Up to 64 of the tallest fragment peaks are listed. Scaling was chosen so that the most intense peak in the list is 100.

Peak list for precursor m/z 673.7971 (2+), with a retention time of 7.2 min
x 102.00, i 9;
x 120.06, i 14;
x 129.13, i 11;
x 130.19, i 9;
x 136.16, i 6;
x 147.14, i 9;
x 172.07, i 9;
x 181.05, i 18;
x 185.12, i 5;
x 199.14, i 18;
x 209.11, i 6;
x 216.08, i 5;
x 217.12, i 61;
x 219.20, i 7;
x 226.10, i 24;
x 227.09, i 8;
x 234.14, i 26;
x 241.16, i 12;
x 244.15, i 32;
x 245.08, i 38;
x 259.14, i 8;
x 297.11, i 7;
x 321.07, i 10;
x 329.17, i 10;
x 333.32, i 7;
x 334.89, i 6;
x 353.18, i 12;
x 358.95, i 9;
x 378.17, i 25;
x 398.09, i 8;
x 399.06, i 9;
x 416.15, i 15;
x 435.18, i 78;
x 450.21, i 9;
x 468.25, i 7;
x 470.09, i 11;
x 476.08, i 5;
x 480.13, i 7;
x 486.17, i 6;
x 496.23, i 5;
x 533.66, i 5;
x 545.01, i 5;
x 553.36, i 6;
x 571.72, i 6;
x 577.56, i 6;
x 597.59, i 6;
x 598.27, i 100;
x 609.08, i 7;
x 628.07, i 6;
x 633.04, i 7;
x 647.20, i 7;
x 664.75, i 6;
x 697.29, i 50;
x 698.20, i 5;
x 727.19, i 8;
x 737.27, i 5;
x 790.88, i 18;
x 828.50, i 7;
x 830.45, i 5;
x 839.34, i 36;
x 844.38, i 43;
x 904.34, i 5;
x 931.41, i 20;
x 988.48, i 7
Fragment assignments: 147.14 = y1 +K; 234.14 = y2 +S; 321.07 = y3 +S; 378.17 = y4 +G; 435.18 = y5 +G; 598.27 = y6 +Y; 697.29 = y7 +V; 844.38 = y8 +F; 931.41 = y9 +S; 988.48 = y10 +G; 245.08 = b2 +DE; 358.95 = b3 +N; 416.15 = b4 +G; 129.13 = y1-H2O; 216.08 = y2-H2O; 398.09 = b4-H2O; 399.06 = b4-NH3; 486.17 = b5-NH3; 217.12 = a2; 664.75 = precursor-H2O 2+; 120.06 = Imm-F; 136.16 = Imm-Y; 698.20 = y7 M+1
Sequence: DENGSFVYGGSSK
Estimated probability: 99%
Modified residues: none | Formula: C57H83N15O23 | Monoisotopic mass: 1345.5786 Da | Bond coverage: 11 of 12 | Stretches of unproven order: D1-E2

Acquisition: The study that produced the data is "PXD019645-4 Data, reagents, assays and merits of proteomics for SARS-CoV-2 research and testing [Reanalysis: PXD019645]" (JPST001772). Digestion of the proteins employed trypsin. MS/MS acquired on Orbitrap Fusion Lumos. Expect fragment mass errors of up to 0.5 m/z.